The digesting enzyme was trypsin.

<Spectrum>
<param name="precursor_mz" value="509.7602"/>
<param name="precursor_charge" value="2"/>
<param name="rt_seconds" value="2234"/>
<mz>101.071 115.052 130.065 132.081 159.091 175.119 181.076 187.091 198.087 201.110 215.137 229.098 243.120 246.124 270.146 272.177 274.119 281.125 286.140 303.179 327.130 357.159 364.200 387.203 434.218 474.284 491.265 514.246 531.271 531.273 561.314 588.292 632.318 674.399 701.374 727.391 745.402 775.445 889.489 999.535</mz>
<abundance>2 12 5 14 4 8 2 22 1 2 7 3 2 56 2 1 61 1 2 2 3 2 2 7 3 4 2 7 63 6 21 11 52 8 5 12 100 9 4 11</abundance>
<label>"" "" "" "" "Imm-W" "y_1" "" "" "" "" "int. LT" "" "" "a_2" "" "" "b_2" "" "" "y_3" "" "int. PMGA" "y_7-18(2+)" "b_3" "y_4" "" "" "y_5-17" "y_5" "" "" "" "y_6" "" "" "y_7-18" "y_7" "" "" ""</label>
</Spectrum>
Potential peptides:
1. SWLTPMGAR	99%
Error: -0.7 ppm
Backbone bonds with an ion: 6 of 8
Observed mass: 1017.506 Da
Stretches of unproven order: S1-W2, G7-A8